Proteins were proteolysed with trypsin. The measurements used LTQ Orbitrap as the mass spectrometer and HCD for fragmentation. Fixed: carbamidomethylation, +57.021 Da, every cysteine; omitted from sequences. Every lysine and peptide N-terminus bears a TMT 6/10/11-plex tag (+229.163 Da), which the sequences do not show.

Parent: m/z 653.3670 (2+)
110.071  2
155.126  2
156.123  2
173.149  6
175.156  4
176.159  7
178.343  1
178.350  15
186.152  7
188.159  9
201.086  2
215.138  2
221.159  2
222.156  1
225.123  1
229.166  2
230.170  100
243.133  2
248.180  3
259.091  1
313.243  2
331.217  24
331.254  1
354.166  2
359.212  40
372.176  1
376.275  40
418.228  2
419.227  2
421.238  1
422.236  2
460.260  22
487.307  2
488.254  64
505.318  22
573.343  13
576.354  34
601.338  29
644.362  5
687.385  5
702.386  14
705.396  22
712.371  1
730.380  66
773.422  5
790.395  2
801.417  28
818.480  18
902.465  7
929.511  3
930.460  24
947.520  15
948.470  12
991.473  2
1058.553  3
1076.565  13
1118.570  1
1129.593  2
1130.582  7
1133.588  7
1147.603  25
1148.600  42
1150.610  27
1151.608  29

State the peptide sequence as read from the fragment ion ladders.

A precursor at m/z 653.3670 with charge 2+ means a neutral mass of 1304.719 Da.

The y-ion series, read from the C-terminus, with a start of 19.018 (water plus a proton):
y1 376.275: +357.257 = K(+229.16)
y2 505.318: +129.043 = E
y3 576.354: +71.036 = A
y4 705.396: +129.042 = E
y5 818.480: +113.084 = L/I
y6 947.520: +129.040 = E
Spacing between the final y ion and MH+: 358.21 = E with the terminal +229.16

b ions, from the N-terminus, starting at a proton (1.007):
b1 359.212: +358.205 = E with the terminal +229.16
b2 488.254: +129.042 = E
b3 601.338: +113.084 = L/I
b4 730.380: +129.042 = E
b5 801.417: +71.037 = A
b6 930.460: +129.043 = E
From the final b ion to the whole peptide (MH+ minus water): 357.26 = K(+229.16)

EELEAEK is the matched peptide, and its calculated mass is 1304.723 Da. The mass differences alone cannot distinguish L from I.

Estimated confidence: 99%
Explained peaks: 201.086 [int(EA)], 215.138 [int(EL-CO)], 225.123 [int(EL-H2O)], 230.170 [intact tag], 243.133 [int(EL)], 331.217 [a1+], 354.166 [int(ELE-H2O)], 359.212 [b1+], 372.176 [int(ELE)], 376.275 [y1+], 460.260 [a2+], 487.307 [y2-H2O+], 488.254 [b2+], 505.318 [y2+], 573.343 [a3+], 576.354 [y3+], 601.338 [b3+], 644.362 [parent-H2O++], 687.385 [y4-H2O+], 702.386 [a4+], 705.396 [y4+], 712.371 [b4-H2O+], 730.380 [b4+], 773.422 [a5+], 801.417 [b5+], 818.480 [y5+], 902.465 [a6+], 929.511 [y6-H2O+], 930.460 [b6+], 947.520 [y6+]